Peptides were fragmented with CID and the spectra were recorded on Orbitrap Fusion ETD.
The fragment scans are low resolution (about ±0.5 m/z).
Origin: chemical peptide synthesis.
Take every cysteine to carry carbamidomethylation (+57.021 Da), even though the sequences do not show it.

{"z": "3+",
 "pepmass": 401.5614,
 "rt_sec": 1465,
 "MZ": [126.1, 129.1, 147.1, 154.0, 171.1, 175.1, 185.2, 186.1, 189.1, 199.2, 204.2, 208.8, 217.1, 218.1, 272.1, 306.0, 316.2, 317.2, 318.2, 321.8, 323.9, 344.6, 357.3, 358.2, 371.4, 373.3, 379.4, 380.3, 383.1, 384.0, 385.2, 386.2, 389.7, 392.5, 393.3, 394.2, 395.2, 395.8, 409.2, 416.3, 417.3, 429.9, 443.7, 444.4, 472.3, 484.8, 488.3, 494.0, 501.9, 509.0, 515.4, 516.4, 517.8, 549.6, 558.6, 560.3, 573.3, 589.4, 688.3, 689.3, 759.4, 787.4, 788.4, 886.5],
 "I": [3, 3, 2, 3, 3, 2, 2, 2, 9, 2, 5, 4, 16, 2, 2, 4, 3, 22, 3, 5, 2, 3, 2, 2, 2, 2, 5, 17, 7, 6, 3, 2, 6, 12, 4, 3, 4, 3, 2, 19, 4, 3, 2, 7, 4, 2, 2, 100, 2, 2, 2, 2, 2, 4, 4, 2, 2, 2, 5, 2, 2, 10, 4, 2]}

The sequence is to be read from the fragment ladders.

The precursor's neutral mass is 1201.662 Da, given m/z 401.5614 and charge 3+.

The y ladder begins at 19.018 (water plus a proton) and is read from the C-terminus:
y2 204.2: +185.2 = a gap that fits A + N, or G + K/Q (order open)
y3 317.2: +113.0 = L/I
y4 416.3: +99.1 = V
y5 515.4: +99.1 = V
y7 759.4: +244.0 = a gap that fits D + E, or F + P, or L/I + M, or M(+15.99) + P (order open)
Step from the last y ion to MH+: 443.3 = an open gap

b series, N-terminal end first, starting from the mass of a proton (1.007):
b2 217.1: +216.1 = a gap that fits D + T, or E + S (order open)
b3 316.2: +99.1 = V
b5 573.3: +257.1 = a gap that fits A + W, or C(+57.02) + P, or E + K/Q, or R + T (order open)
b6 688.3: +115.0 = D
b7 787.4: +99.1 = V
b8 886.5: +99.1 = V
Between the last b ion and the whole peptide (MH+ - H2O): 298.2 = an open gap

Given the precursor mass, the b ion at 316.2 and the y ion at 759.4 break bonds that are 128.1 apart: K/Q
Given the precursor mass, the b ion at 573.3 and the y ion at 759.4 break bonds that are 129.0 apart: E

These singly charged ions give only part of the sequence: [216.1]V(K/Q)EDVVL[185.2]. Read L as L or I.

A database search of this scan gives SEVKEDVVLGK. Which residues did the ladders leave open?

216.1 Da is SE, whose residues add up to 216.075.
185.2 Da is GK, whose residues add up to 185.116.
The peptide's calculated mass is 1201.655 Da.

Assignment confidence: very strong
Fragment ions: 129.1 -> y1-H2O, 189.1 -> a2, 199.2 -> b2-H2O, 204.2 -> y2, 217.1 -> b2, 316.2 -> b3, 317.2 -> y3, 380.3 -> y7++, 416.3 -> y4, 417.3 -> y4 M+1, 494.0 -> y9++, 515.4 -> y5, 558.6 -> y10++, 573.3 -> b5, 688.3 -> b6, 689.3 -> b6 M+1, 759.4 -> y7, 787.4 -> b7, 788.4 -> b7 M+1, 886.5 -> b8